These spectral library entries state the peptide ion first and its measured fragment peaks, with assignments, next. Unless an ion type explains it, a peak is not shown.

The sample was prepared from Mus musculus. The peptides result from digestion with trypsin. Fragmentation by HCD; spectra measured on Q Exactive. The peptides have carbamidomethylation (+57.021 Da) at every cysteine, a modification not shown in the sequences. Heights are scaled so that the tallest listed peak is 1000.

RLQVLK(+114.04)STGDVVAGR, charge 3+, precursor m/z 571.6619
175.119, 187 y1; 189.087, 76 internal ST; 232.140, 66 y2; 303.177, 319 y3; 398.253, 314 b3;
402.243, 466 y4; 426.777, 152 b6^2; 469.325, 275 a4; 497.318, 482 b4; 501.315, 518 y5;
552.295, 78 y10^2; 582.408, 268 a5; 606.841, 52 b10^2; 610.403, 969 b5; 616.342, 288 y6;
673.361, 914 y7; 774.410, 598 y8; 852.539, 135 b6; 861.439, 1000 y9
How sure: very strong

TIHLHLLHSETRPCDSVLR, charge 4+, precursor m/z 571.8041
175.119, 211 y1; 187.144, 1000 a2; 215.139, 143 b2; 223.155, 327 internal IH-CO; 251.150, 666 internal IH;
352.196, 221 b3; 364.233, 180 internal IHL; 456.294, 81 y4-H2O; 474.304, 197 y4; 486.238, 438 y12^3;
501.291, 87 internal IHLH; 518.271, 764 y17^4; 518.522, 570 y17^4 M+1; 552.285, 403 y9^2; 567.300, 86 p-H2O^4;
602.340, 110 b5; 607.312, 479 y15^3; 616.807, 107 y10^2; 645.007, 282 y16^3; 660.322, 921 y11^2;
690.693, 598 y17^3; 715.422, 106 b6; 720.339, 83 y12-NH3^2; 728.852, 622 y12^2; 785.396, 457 y13^2;
828.508, 90 b7; 841.937, 380 y14^2; 846.414, 48 y7; 910.464, 399 y15^2
How sure: very strong

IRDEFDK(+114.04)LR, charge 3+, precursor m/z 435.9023
120.081, 1000 imm(F); 175.119, 530 y1; 253.165, 123 b2-NH3; 270.193, 84 b2; 288.202, 702 y2;
385.219, 192 b3; 486.267, 175 a4; 514.261, 734 b4; 530.341, 322 y3; 645.366, 280 y4;
661.330, 187 b5; 776.355, 229 b6
How sure: very strong